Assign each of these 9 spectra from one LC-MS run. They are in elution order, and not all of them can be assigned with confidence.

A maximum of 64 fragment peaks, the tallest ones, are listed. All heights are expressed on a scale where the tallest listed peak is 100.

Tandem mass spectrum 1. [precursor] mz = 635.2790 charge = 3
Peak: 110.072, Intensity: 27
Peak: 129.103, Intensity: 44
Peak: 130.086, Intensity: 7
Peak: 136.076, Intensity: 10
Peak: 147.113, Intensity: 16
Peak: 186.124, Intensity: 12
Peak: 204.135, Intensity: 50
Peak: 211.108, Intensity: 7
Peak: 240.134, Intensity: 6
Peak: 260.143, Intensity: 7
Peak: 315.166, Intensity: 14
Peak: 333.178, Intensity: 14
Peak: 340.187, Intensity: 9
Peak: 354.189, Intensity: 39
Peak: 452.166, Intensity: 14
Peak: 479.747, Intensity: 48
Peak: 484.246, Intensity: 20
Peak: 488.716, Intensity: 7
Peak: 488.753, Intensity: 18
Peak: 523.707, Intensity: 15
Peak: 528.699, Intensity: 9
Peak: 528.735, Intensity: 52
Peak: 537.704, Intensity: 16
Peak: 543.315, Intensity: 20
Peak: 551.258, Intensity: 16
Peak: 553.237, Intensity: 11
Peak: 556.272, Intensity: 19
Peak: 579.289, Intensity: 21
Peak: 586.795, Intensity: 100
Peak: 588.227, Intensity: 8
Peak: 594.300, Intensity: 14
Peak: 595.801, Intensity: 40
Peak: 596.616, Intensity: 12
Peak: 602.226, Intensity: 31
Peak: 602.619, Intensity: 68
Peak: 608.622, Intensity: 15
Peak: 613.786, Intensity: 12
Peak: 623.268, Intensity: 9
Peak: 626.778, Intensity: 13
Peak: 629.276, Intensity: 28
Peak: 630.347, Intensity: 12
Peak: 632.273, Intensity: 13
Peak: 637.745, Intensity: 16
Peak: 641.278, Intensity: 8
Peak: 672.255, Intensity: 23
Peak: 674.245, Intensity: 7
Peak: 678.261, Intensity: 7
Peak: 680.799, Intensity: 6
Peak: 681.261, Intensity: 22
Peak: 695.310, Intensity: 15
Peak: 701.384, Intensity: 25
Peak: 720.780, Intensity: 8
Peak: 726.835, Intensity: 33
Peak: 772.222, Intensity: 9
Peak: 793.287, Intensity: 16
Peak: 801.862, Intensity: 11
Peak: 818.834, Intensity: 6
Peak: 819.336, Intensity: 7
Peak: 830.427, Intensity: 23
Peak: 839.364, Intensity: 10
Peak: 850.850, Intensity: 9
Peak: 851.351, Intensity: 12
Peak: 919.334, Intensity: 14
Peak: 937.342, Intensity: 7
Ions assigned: [(110.072, "Imm-H"), (129.103, "y1-H2O"), (130.086, "y1-NH3"), (147.113, "y1"), (186.124, "y2-H2O"), (204.135, "y2"), (315.166, "y3-H2O"), (333.178, "y3"), (340.187, "int PLE"), (354.189, "b4-H3PO4"), (452.166, "b4"), (484.246, "y9^2"), (488.716, "b10-H3PO4^2"), (528.699, "b10-H2O^2"), (537.704, "b10^2"), (543.315, "y5"), (553.237, "b11-H3PO4^2"), (556.272, "y11^2"), (602.226, "b11^2"), (602.619, "prec-H3PO4^3"), (613.786, "y12^2"), (629.276, "prec-H2O^3"), (630.347, "y6"), (632.273, "b13-H3PO4^2"), (637.745, "b12^2"), (672.255, "b13-H2O^2"), (678.261, "b6"), (680.799, "b14-H3PO4^2"), (681.261, "b13^2"), (695.310, "b7-H3PO4"), (701.384, "y7"), (720.780, "b14-H2O^2"), (726.835, "y14^2"), (793.287, "b7"), (801.862, "b16-H3PO4^2"), (830.427, "y8"), (839.364, "b9-H3PO4"), (850.850, "b16^2"), (851.351, "b16^2 13C"), (919.334, "b9-H2O"), (937.342, "b9")]
Likeliest peptide: ARGS(ph)PEDGSHEASPLEGK
Confidence: very high
Also possible: n/a

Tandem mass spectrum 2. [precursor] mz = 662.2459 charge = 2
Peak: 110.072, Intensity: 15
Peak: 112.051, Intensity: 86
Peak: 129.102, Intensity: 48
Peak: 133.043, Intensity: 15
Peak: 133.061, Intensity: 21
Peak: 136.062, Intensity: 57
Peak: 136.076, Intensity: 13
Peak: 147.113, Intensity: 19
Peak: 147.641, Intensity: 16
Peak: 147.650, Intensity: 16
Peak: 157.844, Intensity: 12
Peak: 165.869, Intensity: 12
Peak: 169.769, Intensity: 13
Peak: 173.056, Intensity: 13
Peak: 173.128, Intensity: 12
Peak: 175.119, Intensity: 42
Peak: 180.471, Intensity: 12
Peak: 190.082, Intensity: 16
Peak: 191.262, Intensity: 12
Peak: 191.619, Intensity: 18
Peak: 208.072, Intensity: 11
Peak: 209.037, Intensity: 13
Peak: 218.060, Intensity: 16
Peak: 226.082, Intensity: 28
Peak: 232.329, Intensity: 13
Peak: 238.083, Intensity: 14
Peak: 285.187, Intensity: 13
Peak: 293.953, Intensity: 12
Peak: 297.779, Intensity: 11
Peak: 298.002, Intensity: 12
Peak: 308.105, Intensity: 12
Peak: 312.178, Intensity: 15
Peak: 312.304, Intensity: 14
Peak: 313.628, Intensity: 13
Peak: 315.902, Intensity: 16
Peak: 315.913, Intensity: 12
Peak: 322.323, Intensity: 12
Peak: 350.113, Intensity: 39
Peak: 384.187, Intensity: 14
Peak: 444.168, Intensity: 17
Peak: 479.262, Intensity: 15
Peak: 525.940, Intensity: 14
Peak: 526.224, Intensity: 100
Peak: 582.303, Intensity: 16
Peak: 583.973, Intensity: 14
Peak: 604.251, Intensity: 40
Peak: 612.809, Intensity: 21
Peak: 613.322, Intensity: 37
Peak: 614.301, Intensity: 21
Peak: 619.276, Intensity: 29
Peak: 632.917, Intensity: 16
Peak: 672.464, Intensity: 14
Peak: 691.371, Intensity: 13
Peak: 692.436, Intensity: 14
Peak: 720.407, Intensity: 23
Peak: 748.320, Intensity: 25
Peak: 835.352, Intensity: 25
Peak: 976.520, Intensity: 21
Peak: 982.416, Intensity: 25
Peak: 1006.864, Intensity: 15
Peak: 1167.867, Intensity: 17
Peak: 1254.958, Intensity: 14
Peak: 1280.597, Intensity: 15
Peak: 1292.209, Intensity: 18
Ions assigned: [(110.072, "Imm-H"), (133.043, "Imm-C(cam)"), (175.119, "y1"), (312.178, "y2"), (526.224, "y8-H3PO4^2"), (619.276, "y4"), (748.320, "y5"), (835.352, "y6"), (982.416, "y7")]
Likeliest peptide: SSS(ph)FSEFC(cam)HR
Confidence: moderate
Also possible: S(ph)SSFSEFC(cam)HR, very low; SS(ph)SFSEFC(cam)HR, very low
Localization is not certain.

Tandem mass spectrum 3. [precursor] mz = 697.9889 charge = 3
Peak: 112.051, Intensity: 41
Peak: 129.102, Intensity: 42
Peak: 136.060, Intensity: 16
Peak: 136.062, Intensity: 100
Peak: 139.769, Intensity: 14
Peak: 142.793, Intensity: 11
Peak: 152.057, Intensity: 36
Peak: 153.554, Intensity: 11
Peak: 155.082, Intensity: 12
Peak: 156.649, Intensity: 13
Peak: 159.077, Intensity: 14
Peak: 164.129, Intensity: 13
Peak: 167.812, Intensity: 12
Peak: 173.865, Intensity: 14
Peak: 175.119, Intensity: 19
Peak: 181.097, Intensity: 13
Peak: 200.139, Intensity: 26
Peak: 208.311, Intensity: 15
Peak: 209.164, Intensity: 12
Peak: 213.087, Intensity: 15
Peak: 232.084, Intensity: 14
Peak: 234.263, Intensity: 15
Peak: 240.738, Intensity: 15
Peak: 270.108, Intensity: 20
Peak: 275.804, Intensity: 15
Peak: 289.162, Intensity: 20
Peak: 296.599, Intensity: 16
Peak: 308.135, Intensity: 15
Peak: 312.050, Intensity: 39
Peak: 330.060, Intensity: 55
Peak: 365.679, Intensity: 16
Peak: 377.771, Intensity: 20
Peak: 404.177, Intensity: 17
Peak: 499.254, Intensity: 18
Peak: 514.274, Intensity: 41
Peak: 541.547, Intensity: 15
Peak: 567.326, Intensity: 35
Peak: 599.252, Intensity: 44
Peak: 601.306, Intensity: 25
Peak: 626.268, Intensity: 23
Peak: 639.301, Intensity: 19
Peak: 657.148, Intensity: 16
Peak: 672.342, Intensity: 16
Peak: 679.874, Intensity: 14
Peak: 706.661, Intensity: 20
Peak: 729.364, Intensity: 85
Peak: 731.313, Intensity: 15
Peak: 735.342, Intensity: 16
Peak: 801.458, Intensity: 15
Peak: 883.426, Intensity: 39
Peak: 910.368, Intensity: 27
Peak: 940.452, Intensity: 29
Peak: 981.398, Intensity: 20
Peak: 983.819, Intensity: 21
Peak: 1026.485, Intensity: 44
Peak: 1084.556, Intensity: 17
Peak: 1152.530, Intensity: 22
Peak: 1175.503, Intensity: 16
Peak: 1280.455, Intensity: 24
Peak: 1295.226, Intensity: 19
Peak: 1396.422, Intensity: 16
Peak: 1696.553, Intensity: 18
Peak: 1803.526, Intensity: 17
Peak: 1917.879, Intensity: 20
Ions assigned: [(159.077, "b2"), (175.119, "y1"), (270.108, "int GPD"), (289.162, "y3"), (514.274, "y5"), (601.306, "y6"), (672.342, "y7"), (729.364, "y8"), (883.426, "b9-H3PO4"), (910.368, "b8"), (940.452, "b10-H3PO4"), (981.398, "b9"), (1152.530, "b12-H3PO4")]
Likeliest peptide: SAAS(ph)REDLAGPDIGASPQGGR
Confidence: high
Also possible: S(ph)AASREDLAGPDIGASPQGGR, very low
Localization is not certain.

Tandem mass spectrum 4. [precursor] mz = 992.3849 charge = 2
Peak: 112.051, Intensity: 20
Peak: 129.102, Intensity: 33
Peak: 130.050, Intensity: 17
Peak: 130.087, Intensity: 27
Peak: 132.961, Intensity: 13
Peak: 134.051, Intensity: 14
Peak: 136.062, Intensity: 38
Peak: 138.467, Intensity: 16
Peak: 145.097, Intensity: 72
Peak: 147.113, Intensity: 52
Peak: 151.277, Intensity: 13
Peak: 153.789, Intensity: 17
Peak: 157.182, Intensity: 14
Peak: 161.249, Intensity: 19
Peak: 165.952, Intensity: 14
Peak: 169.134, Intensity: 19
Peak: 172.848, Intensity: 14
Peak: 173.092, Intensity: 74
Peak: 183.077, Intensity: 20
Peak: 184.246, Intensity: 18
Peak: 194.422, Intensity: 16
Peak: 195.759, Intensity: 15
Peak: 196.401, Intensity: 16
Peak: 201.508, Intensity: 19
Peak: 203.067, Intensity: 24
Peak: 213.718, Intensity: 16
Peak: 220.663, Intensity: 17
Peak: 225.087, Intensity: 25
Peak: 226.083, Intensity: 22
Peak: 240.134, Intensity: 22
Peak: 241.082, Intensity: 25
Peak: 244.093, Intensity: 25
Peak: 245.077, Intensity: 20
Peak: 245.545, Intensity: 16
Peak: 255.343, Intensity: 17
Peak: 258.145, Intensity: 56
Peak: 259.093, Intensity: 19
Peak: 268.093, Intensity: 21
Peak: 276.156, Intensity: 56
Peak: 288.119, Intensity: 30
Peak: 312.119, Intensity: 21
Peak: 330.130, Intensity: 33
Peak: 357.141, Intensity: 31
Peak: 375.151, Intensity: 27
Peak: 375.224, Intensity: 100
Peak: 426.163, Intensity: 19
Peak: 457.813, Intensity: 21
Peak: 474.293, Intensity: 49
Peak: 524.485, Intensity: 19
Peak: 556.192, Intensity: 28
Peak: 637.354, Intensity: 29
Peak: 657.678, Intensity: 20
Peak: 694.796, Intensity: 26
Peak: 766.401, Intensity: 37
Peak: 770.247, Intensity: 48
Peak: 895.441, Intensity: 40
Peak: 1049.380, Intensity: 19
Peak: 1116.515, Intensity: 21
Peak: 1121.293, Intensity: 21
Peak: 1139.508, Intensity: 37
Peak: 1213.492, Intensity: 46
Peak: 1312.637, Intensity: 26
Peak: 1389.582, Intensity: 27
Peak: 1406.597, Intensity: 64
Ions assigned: [(129.102, "y1-H2O"), (130.087, "y1-NH3"), (145.097, "a2"), (147.113, "y1"), (173.092, "b2"), (258.145, "y2-H2O"), (276.156, "y2"), (288.119, "b3"), (357.141, "b4-H2O"), (375.151, "b4"), (375.224, "y3"), (474.293, "y4"), (637.354, "y5"), (766.401, "y6"), (895.441, "y7"), (1139.508, "y9")]
Likeliest peptide: TADSSS(ph)SEDEEEYVVEK
Confidence: low
Also possible: TADSS(ph)SSEDEEEYVVEK, very low; TADSSSS(ph)EDEEEYVVEK, very low
Localization is not certain.

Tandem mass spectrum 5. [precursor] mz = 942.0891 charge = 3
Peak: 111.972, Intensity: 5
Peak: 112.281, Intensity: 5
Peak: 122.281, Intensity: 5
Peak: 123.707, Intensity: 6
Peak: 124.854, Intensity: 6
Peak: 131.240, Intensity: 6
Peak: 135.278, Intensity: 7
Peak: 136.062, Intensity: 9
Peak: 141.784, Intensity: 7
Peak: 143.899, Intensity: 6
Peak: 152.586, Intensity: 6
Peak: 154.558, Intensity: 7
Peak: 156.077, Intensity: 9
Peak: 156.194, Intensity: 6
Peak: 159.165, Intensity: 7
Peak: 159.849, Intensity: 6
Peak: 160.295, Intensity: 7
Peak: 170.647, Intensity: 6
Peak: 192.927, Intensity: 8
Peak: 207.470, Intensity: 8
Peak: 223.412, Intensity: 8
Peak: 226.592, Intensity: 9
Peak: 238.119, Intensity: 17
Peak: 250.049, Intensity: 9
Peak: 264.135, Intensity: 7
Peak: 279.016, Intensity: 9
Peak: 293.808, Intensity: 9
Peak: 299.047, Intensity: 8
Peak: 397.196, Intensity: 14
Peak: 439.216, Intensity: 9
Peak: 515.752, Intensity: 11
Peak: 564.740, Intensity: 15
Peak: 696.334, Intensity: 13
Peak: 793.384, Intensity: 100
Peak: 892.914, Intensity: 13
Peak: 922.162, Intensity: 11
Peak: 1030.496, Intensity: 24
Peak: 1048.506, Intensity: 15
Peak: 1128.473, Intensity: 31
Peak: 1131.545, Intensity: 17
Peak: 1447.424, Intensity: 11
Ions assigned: [(397.196, "y7^2"), (515.752, "y10-H3PO4^2"), (564.740, "y10^2"), (696.334, "y6"), (793.384, "y7"), (1030.496, "y10-H3PO4"), (1128.473, "y10"), (1131.545, "y11-H3PO4")]
Likeliest peptide: AGKSGTST(ph)PTTPGSTAITPGT(ph)PPSYSSR
Confidence: very low
Also possible: AGKSGTSTPTT(ph)PGSTAITPGT(ph)PPSYSSR, very low; AGKSGTS(ph)TPTTPGSTAITPGT(ph)PPSYSSR, very low; AGKS(ph)GTSTPTTPGSTAITPGT(ph)PPSYSSR, very low
Localization is not certain.

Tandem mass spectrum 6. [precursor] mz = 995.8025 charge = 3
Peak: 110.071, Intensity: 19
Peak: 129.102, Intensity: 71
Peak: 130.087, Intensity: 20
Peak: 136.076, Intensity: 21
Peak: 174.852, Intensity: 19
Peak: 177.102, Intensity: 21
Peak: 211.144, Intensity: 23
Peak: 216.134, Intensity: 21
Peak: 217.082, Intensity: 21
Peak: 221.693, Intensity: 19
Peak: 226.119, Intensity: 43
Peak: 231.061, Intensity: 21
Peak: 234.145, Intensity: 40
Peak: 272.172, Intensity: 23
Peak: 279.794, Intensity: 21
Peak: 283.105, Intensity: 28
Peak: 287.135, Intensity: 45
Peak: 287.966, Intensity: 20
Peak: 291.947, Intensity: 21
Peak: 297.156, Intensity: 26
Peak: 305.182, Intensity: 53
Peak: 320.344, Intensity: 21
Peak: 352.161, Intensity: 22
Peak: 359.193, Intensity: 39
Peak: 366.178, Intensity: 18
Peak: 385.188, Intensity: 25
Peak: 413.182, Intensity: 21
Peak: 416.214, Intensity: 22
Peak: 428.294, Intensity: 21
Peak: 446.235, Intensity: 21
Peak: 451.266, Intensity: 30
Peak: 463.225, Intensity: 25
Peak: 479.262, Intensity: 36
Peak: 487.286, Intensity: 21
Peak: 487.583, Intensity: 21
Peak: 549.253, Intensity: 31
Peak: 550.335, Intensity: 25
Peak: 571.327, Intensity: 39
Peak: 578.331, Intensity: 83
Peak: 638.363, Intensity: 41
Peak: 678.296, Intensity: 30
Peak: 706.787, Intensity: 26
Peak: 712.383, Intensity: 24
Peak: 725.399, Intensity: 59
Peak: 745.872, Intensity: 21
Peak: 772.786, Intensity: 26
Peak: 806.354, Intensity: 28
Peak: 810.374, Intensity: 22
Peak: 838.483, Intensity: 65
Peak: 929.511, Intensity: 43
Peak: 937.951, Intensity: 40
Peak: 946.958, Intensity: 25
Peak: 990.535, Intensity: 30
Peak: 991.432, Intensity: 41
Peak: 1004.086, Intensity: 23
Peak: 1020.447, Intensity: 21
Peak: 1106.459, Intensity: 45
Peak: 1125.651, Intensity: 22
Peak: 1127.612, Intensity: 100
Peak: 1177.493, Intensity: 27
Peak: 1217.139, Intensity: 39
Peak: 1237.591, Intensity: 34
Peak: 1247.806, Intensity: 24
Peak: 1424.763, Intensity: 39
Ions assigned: [(129.102, "y1-H2O"), (130.087, "y1-NH3"), (287.135, "b3"), (359.193, "y3"), (487.286, "y4"), (712.383, "y13^2"), (929.511, "y8"), (990.535, "y18^2"), (1127.612, "y10")]
Likeliest peptide: TGQAGS(ph)LSGS(ph)PKPFSPQAPTPIMTKPDK
Confidence: very low
Also possible: TGQAGSLS(ph)GS(ph)PKPFSPQAPTPIMTKPDK, very low; TGQAGS(ph)LS(ph)GSPKPFSPQAPTPIMTKPDK, very low
Localization is not certain.

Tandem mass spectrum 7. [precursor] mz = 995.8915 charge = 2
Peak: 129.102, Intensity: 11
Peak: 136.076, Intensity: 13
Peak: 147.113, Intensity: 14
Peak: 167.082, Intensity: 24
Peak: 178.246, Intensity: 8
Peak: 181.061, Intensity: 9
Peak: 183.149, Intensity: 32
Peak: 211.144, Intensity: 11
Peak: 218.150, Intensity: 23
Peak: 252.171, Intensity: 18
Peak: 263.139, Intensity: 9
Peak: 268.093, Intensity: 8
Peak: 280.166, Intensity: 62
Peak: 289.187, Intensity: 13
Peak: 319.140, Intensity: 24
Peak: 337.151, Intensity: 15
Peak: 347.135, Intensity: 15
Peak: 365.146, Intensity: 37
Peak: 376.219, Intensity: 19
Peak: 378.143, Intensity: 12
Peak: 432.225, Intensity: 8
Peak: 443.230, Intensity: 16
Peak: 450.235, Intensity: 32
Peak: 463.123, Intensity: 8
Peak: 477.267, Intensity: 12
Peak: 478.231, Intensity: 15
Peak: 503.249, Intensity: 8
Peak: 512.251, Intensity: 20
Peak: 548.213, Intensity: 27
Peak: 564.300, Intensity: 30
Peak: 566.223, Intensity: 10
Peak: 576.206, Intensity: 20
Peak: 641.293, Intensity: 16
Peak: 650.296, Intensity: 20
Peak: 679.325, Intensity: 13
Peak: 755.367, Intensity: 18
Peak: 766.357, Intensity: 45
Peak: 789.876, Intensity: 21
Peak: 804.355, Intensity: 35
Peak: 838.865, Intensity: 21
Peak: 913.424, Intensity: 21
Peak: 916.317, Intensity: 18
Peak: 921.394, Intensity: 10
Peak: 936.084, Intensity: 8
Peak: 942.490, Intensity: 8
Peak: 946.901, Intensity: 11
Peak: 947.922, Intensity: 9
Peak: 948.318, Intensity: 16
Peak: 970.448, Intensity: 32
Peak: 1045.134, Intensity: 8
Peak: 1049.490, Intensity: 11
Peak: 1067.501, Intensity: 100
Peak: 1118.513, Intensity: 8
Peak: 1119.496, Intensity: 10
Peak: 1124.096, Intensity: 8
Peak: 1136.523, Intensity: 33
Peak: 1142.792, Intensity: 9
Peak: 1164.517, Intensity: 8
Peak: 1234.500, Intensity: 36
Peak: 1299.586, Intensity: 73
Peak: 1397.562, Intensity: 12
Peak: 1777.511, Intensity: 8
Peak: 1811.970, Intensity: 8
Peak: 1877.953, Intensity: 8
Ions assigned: [(129.102, "y1-H2O"), (136.076, "Imm-Y"), (147.113, "y1"), (183.149, "int PL-CO"), (211.144, "int PL"), (218.150, "y2"), (289.187, "y3"), (376.219, "y4"), (378.143, "int S(ph)PL"), (463.123, "b4-H2O"), (477.267, "y5"), (564.300, "y6"), (576.206, "b5-H2O"), (650.296, "y13-H3PO4^2"), (679.325, "y7"), (755.367, "y15-H3PO4^2"), (766.357, "y8"), (804.355, "y15^2"), (838.865, "y16-H3PO4^2"), (913.424, "y9"), (946.901, "prec-H3PO4^2"), (970.448, "y10"), (1049.490, "y11-H2O"), (1067.501, "y11"), (1136.523, "y12-H3PO4"), (1234.500, "y12"), (1299.586, "y13-H3PO4"), (1397.562, "y13")]
Likeliest peptide: ESS(ph)PLYS(ph)PGFSDSTSAAK
Confidence: high
Also possible: ES(ph)SPLYS(ph)PGFSDSTSAAK, very low
Localization is not certain.

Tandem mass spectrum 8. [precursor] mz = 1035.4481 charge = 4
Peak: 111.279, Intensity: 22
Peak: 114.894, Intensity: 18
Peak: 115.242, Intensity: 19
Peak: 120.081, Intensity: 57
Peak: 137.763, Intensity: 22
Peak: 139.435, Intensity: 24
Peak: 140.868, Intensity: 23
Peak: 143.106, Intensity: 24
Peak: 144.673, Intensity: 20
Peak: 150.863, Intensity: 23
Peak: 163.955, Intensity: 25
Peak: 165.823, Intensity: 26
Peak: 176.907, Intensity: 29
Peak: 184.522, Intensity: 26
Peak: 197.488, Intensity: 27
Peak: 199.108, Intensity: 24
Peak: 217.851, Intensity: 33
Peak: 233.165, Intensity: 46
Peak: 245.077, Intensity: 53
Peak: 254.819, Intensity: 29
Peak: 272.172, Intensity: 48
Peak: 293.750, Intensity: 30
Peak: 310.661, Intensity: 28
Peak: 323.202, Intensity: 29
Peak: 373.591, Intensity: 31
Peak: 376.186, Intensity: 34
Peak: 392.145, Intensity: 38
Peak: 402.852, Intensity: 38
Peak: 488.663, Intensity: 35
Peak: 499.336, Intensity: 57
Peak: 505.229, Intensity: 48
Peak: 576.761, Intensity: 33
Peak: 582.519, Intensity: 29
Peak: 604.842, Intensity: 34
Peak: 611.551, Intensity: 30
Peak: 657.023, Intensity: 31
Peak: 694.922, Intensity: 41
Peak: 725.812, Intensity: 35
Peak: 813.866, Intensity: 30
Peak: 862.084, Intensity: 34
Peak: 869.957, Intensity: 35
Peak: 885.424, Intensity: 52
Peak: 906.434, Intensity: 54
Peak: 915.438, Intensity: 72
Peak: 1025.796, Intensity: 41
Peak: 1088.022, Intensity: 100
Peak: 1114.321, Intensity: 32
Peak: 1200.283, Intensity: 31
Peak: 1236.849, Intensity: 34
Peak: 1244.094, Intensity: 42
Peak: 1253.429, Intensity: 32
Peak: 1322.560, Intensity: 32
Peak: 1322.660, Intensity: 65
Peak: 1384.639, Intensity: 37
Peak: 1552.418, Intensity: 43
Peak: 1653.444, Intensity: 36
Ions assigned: [(120.081, "Imm-F"), (233.165, "a2"), (272.172, "y2"), (376.186, "b3"), (392.145, "int FDE"), (499.336, "y4"), (505.229, "b4"), (862.084, "y23^3"), (906.434, "y16-H2O^2"), (915.438, "y16^2"), (1088.022, "y19^2"), (1244.094, "y22^2"), (1322.660, "y11"), (1384.639, "y25-H3PO4^2")]
Likeliest peptide: IFDEIMGC(cam)FC(cam)DS(ph)PPQSPTFPESGHTSLYDEDKVPR
Confidence: high
Also possible: IFDEIMGC(cam)FC(cam)DSPPQS(ph)PTFPESGHTSLYDEDKVPR, very low
Localization is not certain.

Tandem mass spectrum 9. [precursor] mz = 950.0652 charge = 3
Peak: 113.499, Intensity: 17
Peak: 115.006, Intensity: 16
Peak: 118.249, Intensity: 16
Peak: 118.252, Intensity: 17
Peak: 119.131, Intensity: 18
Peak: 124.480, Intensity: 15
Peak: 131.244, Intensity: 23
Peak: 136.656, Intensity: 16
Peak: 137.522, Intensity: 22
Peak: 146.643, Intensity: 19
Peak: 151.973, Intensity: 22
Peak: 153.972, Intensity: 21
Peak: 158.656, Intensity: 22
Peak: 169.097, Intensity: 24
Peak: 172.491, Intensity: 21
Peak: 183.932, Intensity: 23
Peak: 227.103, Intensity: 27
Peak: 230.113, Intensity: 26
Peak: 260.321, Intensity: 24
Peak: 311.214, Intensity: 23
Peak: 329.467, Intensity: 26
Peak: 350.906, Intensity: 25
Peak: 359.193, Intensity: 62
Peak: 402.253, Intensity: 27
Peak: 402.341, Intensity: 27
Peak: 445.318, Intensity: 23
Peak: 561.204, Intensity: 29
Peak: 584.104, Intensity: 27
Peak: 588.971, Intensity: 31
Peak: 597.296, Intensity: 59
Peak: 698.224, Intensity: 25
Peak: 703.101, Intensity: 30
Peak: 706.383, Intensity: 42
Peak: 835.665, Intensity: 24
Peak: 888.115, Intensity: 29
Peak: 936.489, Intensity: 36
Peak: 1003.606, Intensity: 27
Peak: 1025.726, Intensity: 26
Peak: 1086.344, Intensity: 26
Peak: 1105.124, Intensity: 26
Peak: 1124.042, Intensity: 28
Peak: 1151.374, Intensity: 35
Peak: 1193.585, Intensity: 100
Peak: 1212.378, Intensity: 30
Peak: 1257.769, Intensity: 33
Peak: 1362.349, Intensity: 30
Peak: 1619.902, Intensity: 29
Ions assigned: [(359.193, "y3"), (597.296, "y10^2"), (706.383, "y6"), (1193.585, "y10")]
Likeliest peptide: QITQEDDDS(ph)DEEVAPENFFSLPDK
Confidence: very low
Also possible: QIT(ph)QEDDDSDEEVAPENFFSLPDK, very low
Localization is not certain.

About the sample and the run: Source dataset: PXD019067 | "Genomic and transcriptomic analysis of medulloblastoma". This sample is of Mus musculus origin. The study asks how loss of the nuclear-envelope phosphatase CTDNEP1 drives MYC-amplified medulloblastoma. Label-free phosphoproteomics compared primary cerebellar neural progenitor cells from Ctdnep1 conditional knockout mice with control mice to find candidate CTDNEP1 substrates. Conditions of this sample: material: cerebellar neural progenitor cells (primary culture); extract: phosphopeptides. The enzyme used for digestion was trypsin. The mass spectrometer used for acquisition was LTQ Orbitrap Elite.